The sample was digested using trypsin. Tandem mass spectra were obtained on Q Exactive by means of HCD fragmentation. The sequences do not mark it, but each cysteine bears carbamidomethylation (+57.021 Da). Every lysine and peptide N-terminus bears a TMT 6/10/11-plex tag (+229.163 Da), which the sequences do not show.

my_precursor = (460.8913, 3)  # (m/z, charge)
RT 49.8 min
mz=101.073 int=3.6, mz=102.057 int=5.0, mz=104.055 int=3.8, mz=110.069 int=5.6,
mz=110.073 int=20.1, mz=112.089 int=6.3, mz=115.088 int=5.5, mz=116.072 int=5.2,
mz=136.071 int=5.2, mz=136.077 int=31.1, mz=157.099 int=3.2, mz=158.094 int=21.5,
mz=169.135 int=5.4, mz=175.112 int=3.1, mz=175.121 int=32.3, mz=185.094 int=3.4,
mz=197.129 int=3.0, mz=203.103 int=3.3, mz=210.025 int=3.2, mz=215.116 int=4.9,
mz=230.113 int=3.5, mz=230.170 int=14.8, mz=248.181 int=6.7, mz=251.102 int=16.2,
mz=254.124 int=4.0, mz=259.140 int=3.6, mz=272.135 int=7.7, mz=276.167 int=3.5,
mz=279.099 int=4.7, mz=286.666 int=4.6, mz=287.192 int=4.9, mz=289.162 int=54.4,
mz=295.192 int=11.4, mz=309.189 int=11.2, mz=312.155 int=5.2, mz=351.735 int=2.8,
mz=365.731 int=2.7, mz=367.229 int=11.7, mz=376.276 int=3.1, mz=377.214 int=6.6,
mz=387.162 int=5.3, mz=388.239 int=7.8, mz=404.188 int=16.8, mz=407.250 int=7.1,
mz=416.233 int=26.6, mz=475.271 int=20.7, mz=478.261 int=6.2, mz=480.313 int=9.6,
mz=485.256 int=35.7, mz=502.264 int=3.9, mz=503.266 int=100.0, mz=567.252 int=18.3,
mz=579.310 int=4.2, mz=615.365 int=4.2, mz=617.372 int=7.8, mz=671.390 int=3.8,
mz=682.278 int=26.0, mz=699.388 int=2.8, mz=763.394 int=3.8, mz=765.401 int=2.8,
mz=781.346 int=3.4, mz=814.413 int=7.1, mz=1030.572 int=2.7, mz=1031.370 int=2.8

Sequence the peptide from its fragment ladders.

The neutral mass calculated from the precursor m/z 460.8913 and charge 3+ is 1379.652 Da.

Beginning at water plus a proton (19.018), read the y ions from the C-terminus:
y1 175.121: +156.103 = R
y(n) 289.162: +114.041 = tentatively N, or G + G
y(n) 404.188: +115.026 = D
y(n) 567.252: +163.064 = Y
y(n) 682.278: +115.026 = D
y(n) 781.346: +99.068 = V
Whole peptide (MH+) minus the last y ion: 599.31 = a gap, left open

b series, reading in from the N-terminus, initial value a proton (1.007):
b1 287.192: +286.185 = G with the terminal +229.16
b2 416.233: +129.041 = E
b3 503.266: +87.033 = S
b5 699.388: +196.122 = a gap (could be P + V, in either order)
b6 814.413: +115.025 = D

Joining the ladders at b 503.266 and y 781.346: 97.05 = P

Together the steps give GESPVDYD(114.041 Da)R, with each open stretch written as its mass.

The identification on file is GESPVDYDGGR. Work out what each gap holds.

GG accounts for the 114.041 gap (calc. 114.043).
The peptide's calculated mass is 1379.652 Da.

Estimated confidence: 99%
Annotated peaks: [(175.121, "y1"), (289.162, "y3"), (404.188, "y4"), (567.252, "y5"), (682.278, "y6"), (781.346, "y7"), (287.192, "b1"), (416.233, "b2"), (503.266, "b3"), (699.388, "b5"), (814.413, "b6"), (158.094, "y1-NH3"), (215.116, "y2-NH3"), (272.135, "y3-NH3"), (387.162, "y4-NH3"), (485.256, "b3-H2O"), (388.239, "a2"), (475.271, "a3"), (671.390, "a5"), (157.099, "internal-SP-CO"), (169.135, "internal-PV-CO"), (185.094, "internal-SP"), (197.129, "internal-PV"), (251.102, "internal-DY-CO"), (279.099, "internal-DY"), (312.155, "internal-PVD"), (136.077, "Imm-Y"), (230.170, "whole tag")]